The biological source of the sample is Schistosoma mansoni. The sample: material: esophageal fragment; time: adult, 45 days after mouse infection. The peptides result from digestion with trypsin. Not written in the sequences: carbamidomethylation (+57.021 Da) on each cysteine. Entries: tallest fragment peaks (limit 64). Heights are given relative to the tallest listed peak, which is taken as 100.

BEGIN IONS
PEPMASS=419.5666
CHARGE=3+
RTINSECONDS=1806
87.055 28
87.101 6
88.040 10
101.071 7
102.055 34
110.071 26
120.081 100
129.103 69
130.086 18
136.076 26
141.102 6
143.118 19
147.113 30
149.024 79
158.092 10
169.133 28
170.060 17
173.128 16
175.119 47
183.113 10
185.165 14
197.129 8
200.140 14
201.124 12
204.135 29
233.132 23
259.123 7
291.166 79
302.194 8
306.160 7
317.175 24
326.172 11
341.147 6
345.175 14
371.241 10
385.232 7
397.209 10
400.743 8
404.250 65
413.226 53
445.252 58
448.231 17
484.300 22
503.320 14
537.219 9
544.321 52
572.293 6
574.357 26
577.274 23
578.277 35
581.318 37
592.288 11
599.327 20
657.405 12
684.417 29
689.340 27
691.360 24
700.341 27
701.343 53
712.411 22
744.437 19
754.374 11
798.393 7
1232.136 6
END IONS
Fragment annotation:
m/z 147.113: y1 +K
m/z 204.135: y2 +G
m/z 291.166: y3 +S
m/z 404.250: y4 +I
m/z 503.320: y5 +V
m/z 574.357: y6 +A
m/z 754.374: b7
m/z 129.103: y1-H2O
m/z 130.086: y1-NH3
m/z 341.147: b3-NH3
m/z 87.055: a1
m/z 88.040: imm D
m/z 102.055: imm E
Match: NDKPVEAVISGK (very strong)
Modifications: none
Error: +0.6 ppm
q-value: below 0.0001
Protein's organism: Schistosoma mansoni